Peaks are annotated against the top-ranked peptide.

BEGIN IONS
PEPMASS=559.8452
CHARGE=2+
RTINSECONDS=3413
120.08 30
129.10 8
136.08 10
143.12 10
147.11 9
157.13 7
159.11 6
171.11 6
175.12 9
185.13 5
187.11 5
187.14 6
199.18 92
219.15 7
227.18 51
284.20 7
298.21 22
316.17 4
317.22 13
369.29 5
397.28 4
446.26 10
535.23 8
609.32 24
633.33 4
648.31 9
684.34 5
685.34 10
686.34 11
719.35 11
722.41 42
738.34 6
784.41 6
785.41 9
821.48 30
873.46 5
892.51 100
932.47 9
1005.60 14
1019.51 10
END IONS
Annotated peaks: 147.11 y1 +K, 317.22 y3 +GL, 446.26 y4 +E, 609.32 y5 +Y, 722.41 y6 +L, 821.48 y7 +V, 892.51 y8 +A, 1005.60 y9 +L, 227.18 b2 +LL, 298.21 b3 +A, 397.28 b4 +V, 129.10 y1-H2O, 199.18 a2, 369.29 a4, 143.12 int(AV-CO), 157.13 int(LA-CO), 171.11 int(AV), 185.13 int(LA), 284.20 int(LAV), 136.08 immonium Y
Ranked matches:
#1 LLAVLYEGLK (confident)
Backbone bonds with an ion: 8 of 9
Peptide ends: one end was not made by the enzyme
Order not fixed by the main ion series: G8-L9

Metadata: Sample: Scophthalmus maximus. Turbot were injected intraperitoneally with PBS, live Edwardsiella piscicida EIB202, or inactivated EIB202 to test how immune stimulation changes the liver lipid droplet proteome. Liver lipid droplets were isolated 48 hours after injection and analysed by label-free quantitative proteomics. Recorded for this sample: material: liver lipid droplets; time: 48 hours post-injection; treatment: PBS injection (control). The proteins had been digested by trypsin. Precursors were fragmented using HCD; instrument: Q Exactive HF.